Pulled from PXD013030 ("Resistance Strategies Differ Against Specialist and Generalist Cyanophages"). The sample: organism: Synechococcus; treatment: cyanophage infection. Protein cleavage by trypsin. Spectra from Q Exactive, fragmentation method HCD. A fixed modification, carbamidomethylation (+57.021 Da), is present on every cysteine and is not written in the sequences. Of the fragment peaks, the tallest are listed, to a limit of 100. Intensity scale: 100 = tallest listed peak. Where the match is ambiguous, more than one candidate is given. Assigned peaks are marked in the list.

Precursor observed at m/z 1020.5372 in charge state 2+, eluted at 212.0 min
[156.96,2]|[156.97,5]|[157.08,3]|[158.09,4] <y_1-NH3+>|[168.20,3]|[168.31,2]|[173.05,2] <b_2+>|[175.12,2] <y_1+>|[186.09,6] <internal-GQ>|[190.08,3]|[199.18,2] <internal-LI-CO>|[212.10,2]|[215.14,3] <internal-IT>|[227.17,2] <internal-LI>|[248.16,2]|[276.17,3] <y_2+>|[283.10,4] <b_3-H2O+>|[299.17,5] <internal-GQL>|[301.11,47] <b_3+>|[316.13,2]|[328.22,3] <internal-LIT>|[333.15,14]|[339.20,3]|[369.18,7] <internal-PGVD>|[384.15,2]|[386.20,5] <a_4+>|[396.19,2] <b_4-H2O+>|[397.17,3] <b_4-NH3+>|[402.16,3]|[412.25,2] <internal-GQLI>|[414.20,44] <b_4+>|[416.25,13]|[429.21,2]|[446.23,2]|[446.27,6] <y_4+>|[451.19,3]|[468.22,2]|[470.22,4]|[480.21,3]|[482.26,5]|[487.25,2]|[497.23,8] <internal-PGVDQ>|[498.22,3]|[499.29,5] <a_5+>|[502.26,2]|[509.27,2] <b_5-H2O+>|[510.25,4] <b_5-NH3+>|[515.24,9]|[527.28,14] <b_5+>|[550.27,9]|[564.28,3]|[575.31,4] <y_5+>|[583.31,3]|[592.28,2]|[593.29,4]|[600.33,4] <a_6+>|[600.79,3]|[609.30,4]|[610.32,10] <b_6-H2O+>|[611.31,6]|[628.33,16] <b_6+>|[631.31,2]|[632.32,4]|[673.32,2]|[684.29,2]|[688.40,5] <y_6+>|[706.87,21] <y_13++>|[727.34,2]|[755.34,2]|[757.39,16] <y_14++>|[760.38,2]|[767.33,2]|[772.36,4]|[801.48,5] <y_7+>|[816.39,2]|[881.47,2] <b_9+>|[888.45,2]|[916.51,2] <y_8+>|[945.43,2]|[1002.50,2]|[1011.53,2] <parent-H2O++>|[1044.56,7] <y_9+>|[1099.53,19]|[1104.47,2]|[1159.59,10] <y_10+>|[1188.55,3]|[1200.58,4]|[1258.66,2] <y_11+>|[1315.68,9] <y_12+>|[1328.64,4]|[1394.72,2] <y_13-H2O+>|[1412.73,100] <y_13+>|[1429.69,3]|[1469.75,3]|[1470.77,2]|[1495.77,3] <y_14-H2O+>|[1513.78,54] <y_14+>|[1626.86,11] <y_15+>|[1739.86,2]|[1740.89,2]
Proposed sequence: DGQLITPGVDQDILEGITR
Est. probability: 0.99
Modifications: none | Theoretical neutral mass: 2039.0535 Da | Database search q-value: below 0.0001